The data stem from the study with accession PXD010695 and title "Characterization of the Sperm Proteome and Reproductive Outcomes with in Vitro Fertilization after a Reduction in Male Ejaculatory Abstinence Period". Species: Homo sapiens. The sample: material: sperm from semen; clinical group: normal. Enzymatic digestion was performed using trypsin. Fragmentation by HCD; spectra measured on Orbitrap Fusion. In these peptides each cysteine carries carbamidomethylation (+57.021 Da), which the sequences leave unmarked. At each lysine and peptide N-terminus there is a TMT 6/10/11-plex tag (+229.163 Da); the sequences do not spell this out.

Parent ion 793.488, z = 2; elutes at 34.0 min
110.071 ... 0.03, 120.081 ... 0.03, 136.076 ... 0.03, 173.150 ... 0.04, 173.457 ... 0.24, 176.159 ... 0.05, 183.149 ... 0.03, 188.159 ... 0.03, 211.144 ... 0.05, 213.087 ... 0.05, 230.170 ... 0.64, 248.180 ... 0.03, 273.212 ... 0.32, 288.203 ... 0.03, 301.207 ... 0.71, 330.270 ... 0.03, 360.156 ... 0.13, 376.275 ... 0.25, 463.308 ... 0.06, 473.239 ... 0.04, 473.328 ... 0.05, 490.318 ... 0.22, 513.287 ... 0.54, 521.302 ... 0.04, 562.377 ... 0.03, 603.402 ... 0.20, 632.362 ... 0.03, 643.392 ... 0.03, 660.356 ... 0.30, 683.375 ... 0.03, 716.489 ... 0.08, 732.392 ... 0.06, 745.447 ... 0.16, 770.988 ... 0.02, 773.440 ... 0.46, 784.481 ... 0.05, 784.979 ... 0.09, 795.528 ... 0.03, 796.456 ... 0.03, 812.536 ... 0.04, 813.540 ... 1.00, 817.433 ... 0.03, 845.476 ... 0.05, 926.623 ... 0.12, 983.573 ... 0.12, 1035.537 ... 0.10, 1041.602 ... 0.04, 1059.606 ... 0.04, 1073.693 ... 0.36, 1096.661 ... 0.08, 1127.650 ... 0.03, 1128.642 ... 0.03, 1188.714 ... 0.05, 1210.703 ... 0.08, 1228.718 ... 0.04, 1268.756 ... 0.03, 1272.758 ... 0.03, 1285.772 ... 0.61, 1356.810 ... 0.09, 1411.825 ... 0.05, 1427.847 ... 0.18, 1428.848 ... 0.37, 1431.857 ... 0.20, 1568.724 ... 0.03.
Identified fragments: 376.28 (y1) | 490.32 (y2) | 603.40 (y3) | 716.49 (y4) | 813.54 (y5) | 926.62 (y6) | 1073.69 (y7) | 1188.71 (y8) | 1285.77 (y9) | 643.39 (y9²⁺) | 301.21 (b1) | 513.29 (b3) | 660.36 (b4) | 773.44 (b5) | 983.57 (b7) | 1096.66 (b8) | 1210.70 (b9) | 1268.76 (y9-NH3) | 273.21 (a1) | 632.36 (a4) | 745.45 (a5) | 784.48 (p-H2O²⁺) | 784.98 (p-NH3²⁺) | 183.15 (internal-LP-CO) | 211.14 (internal-LP) | 213.09 (internal-PD) | 360.16 (internal-PDF) | 473.24 (internal-PDFL) | 683.38 (internal-PDFLPL) | 120.08 (immonium F) | 230.17 (whole tag)
Likeliest peptide: APDFLPLLNK
P(correct): 0.99
Other candidates: -
PTMs: only the fixed ones
Calculated mass: 1584.9645 Da
Intensity explained: 76%
Bonds covered: 9 of 9
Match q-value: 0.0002
From protein: Protein XRP2 (RP2, O75695)
Location: 285-294
Neutral mass: 1584.961 Da
Order not shown by the fragments: none
Probable co-eluting peptide: ICTQLLTLVAPECSVSK (3+, m/z 793.11): 463.31 (y2) | 562.38 (y3) | 732.39 (b4) | 845.48 (b5) | 1035.54 (y7) | 1059.61 (b7)